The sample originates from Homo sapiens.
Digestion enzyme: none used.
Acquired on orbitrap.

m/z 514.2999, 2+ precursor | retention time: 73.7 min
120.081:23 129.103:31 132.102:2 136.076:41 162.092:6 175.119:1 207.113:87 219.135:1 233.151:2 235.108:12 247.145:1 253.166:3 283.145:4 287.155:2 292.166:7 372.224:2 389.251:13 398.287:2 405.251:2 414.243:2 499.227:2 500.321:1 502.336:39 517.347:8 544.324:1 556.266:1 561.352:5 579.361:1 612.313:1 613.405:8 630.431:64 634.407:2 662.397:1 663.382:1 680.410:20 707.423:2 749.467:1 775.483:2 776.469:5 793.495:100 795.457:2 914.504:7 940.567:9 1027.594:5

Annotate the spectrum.
132.10: y1
233.15: y2
389.25: y3
502.34: y4
630.43: y5
793.50: y6
940.57: y7
235.11: b2
795.46: b6
372.22: y3-NH3
613.41: y5-NH3
775.48: y6-H2O
776.47: y6-NH3
207.11: a2
1027.59: parent
292.17: int YK
398.29: int KIR
405.25: int YKI
561.35: int YKIR
120.08: imm(F)
136.08: imm(Y)

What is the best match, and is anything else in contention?
  SFYKIRTI, 99%

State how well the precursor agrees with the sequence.
Calculated m/z 514.3004 implies an error of -0.9 ppm.

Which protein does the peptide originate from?
Serine/threonine-protein kinase Nek9 (NEK9, Q8TD19), residues 595 to 602.

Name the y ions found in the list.
y1, y2, y3, y4, y5, y6 and y7.

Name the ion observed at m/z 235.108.
The peak at m/z 235.108 belongs to b2, i.e. the first 2 residues (SF), charge 1+.